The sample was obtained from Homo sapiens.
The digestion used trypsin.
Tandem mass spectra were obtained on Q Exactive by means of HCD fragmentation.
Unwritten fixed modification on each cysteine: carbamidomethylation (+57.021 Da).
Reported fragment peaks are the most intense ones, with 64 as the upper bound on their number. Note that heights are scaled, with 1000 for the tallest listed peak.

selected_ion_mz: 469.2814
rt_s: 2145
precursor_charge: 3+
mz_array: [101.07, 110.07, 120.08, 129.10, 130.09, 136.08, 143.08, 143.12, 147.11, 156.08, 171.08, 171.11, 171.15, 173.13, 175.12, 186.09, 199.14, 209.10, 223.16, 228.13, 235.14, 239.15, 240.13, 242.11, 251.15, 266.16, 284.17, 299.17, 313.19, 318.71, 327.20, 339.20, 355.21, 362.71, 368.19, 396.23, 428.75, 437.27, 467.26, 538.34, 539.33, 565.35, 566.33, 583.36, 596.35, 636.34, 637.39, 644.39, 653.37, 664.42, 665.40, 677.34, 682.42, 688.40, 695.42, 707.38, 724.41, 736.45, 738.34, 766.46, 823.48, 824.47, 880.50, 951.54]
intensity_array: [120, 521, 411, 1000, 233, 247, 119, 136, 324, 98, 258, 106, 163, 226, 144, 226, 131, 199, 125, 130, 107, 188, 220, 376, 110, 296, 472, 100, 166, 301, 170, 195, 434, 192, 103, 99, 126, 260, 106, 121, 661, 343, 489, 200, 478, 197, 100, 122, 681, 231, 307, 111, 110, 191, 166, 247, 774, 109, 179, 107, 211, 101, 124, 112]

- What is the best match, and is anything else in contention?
  QKVVAGVANALAHK (0.99)

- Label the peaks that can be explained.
  - y1+ +K, 147.11
- y2+ +H, 284.17
- y3+ +A, 355.21
- y5+ +AL, 539.33
- y6+ +N, 653.37
- y7+ +A, 724.41
- y7++, 362.71
- y8+ +V, 823.48
- y9+ +G, 880.50
- y10+ +A, 951.54
- b6+, 583.36
- b7+ +V, 682.42
- y1-H2O+, 129.10
- y1-NH3+, 130.09
- y2-H2O+, 266.16
- y6-NH3+, 636.34
- y7-NH3+, 707.38
- b2-H2O+, 239.15
- b2-NH3+, 240.13
- b3-NH3+, 339.20
- b6-H2O+, 565.35
- b6-NH3+, 566.33
- b7-NH3+, 665.40
- a1+, 101.07
- internal VA-CO, 143.12
- internal VA, 171.11
- internal VV-CO, 171.15
- internal AN, 186.09
- internal VV, 199.14
- internal AH, 209.10
- internal VAG, 228.13
- internal NAL, 299.17
- imm. H, 110.07